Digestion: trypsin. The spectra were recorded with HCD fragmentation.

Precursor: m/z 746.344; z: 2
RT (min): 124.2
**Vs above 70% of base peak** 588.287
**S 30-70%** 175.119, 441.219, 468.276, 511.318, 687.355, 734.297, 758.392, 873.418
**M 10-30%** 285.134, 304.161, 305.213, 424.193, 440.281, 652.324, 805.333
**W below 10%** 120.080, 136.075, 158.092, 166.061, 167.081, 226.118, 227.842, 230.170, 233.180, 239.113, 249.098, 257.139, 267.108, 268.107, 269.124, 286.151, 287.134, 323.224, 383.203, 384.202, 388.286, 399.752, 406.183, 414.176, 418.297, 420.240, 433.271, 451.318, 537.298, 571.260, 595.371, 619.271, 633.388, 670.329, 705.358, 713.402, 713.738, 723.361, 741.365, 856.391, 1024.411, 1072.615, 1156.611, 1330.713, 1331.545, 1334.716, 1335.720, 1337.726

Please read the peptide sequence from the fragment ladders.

The precursor, m/z 746.344 with charge state 2+, has neutral mass 1490.673 Da.

y ladder as read from the C-terminus, with water plus a proton (19.018) as the base:
y1 175.119: +156.101 = R
y2 304.161: +129.042 = E
y3 441.219: +137.058 = H
y4 588.287: +147.068 = F
y5 687.355: +99.068 = V
y6 758.392: +71.037 = A
y7 873.418: +115.026 = D
y8 1024.411: +150.993 = C(+47.98)
Delta (MH+ - last y): 467.27 = Y with the terminal +304.21

Take a proton (1.007) as the start and read the b series from the N-terminus:
b1 468.276: +467.269 = Y with the terminal +304.21
b2 619.271: +150.995 = C(+47.98)
b3 734.297: +115.026 = D
b4 805.333: +71.036 = A

The peptide in the match is (tmtpro)-YC(triox)DAVFHER, at 1490.678 Da by calculation.

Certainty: 90%
Annotation:
588.287,y4
468.276,b1
734.297,b3
873.418,y7
175.119,y1
758.392,y6
441.219,y3
687.355,y5
440.281,a1
304.161,y2
305.213,cleaved tag
805.333,b4
285.134,int(FH)
424.193,y3-NH3
571.260,y4-NH3
267.108,int(HE)
120.080,imm. F
414.176,int(FHE)
619.271,b2
136.075,imm. Y
856.391,y7-NH3
257.139,int(FH-CO)
1024.411,y8
158.092,y1-NH3
741.365,y6-NH3
384.202,int(VFH)
286.151,y2-H2O
287.134,y2-NH3
239.113,int(HE-CO)
670.329,y5-NH3
249.098,int(HE-H2O)